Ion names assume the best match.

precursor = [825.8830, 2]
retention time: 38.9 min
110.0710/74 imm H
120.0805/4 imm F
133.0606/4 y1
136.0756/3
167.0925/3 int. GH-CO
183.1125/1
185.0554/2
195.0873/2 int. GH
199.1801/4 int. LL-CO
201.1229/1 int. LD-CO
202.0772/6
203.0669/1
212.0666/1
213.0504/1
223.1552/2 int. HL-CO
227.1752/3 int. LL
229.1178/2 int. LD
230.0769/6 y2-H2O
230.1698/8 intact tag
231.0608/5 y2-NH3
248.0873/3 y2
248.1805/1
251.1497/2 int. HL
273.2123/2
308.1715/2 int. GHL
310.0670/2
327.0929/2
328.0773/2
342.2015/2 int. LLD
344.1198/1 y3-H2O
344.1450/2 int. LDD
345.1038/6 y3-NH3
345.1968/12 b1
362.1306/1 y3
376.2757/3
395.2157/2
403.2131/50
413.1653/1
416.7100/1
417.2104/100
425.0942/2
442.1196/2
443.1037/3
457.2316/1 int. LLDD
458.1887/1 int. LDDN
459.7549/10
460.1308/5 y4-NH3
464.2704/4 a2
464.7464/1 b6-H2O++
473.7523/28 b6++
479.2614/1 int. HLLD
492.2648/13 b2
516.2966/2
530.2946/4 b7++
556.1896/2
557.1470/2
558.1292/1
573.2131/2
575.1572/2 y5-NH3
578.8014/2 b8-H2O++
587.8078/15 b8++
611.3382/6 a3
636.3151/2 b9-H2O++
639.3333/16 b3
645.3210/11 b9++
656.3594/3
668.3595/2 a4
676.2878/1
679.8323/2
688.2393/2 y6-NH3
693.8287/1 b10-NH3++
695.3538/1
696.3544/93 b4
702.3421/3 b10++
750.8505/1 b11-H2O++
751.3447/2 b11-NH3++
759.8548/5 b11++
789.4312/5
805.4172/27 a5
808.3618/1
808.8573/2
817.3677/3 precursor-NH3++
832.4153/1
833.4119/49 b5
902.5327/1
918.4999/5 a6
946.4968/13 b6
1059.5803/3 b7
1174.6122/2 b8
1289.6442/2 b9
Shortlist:
1. [TMT6plex]-DFFGHLLDDNDN	99%
Modifications: a TMT 6/10/11-plex tag on the N-terminus
Formula: C70[13C]4H104N17[15N]O25
Calculated monoisotopic mass: 1649.7525 Da
Error: -0.6 ppm
Explained intensity: 68%
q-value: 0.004
Precursor neutral mass: 1649.751 Da
Order taken from the database: none

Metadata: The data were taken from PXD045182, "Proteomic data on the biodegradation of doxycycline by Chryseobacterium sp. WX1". This one is from Chryseobacterium sp. P567. Sample conditions: strain: WX1; material: cells; time: 24 h; medium: doxycycline degradation medium. The enzyme used for digestion was trypsin. Note that the data were acquired on Orbitrap Exploris 480 with HCD fragmentation.